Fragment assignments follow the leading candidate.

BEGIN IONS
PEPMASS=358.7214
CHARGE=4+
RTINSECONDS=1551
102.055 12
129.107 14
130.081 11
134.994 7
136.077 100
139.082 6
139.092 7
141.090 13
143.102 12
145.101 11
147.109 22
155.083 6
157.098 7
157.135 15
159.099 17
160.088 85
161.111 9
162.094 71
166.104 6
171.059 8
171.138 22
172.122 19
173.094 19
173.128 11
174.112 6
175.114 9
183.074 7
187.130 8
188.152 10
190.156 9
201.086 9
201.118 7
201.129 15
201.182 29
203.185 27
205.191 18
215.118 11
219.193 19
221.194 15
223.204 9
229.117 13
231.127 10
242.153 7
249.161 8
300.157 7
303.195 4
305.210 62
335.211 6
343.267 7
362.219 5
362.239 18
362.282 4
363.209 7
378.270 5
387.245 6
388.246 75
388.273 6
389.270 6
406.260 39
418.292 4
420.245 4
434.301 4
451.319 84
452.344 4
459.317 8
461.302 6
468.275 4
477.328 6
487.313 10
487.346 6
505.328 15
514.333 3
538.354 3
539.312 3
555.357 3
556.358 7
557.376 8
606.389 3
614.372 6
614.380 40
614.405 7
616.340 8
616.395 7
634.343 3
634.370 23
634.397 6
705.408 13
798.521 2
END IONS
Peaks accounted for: y1 +K(+304.21) at 451.319; y2 +Y at 614.380; b1 +(+304.21)-T at 406.260; b2 +V at 505.328; b3 +E at 634.370; b4 +A at 705.408; b2-H2O at 487.313; a2 at 477.328; internal VEA at 300.157; immonium E at 102.055; immonium Y at 136.077; whole tag at 305.210
Call: (+304.21)-TVEALYK(+304.21) (firm)
Molecular formula: C52[13C]14H110N14[15N]2O18
Calculated monoisotopic mass: 1430.8594 Da
Matched intensity: 31%
Backbone bonds with an ion: 6 of 6
From protein: Solute carrier family 25 member 3 (Slc25a3, Q8VEM8)
Species: Mus musculus
Measured neutral mass: 1430.856 Da
Order taken from the database: none

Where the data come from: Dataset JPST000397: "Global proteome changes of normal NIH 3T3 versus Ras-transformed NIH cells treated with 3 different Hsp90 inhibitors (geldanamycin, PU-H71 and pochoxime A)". This sample is of Mus musculus origin. Protease used: trypsin. Instrument for these spectra: TripleTOF 5600.